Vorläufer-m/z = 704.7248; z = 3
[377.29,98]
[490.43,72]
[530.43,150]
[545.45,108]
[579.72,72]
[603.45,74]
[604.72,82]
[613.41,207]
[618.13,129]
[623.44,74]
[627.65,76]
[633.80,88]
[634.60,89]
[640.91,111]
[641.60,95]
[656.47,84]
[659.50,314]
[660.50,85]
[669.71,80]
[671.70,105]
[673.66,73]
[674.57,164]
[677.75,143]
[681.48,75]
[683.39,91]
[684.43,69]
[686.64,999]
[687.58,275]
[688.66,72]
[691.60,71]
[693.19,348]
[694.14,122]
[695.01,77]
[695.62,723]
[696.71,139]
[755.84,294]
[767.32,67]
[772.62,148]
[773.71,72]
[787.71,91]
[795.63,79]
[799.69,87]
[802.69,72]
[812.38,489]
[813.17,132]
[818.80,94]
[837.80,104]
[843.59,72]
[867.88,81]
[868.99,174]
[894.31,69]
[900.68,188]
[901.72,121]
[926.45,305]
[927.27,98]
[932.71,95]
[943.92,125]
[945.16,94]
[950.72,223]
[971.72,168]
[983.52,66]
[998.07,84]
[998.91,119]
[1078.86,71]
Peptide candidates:
1. FNDIITKPLVAGALEAFHR [99%]
Modifications: none | Elemental formula: C98H154N26O26 | Monoisotopic mass: 2111.1528 Da | Share of listed intensity explained: 33% | Cleavages seen: 11 of 18 | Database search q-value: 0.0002 | Neutral mass: 2111.153 Da | Stretches of unproven order: T6-V10, A16-R19
Labelled peaks: 812.38 [y15^2] | 659.50 [y5] | 926.45 [y17^2] | 755.84 [y14^2] | 900.68 [y8] | 868.99 [y16^2] | 971.72 [y9] | 530.43 [y4] | 772.62 [y6] | 618.13 [y17^3] | 901.72 [y8 M+1] | 377.29 [b3] | 818.80 [b16-H2O^2] | 660.50 [y5 M+1] | 603.45 [b5] | 490.43 [b4] | 773.71 [y6 M+1] | 843.59 [y7] | 983.52 [y18^2]

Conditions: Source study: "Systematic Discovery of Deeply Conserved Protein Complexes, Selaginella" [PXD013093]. Origin (species): Selaginella moellendorffii. Sample details: run type: fraction series; material: green tissue; extract: native protein extract, size exclusion chromatography; fraction: SEC fraction 05. Digested with trypsin. Instrument | Orbitrap Fusion Lumos. Fragments were measured at unit resolution, so match them within 0.5 m/z.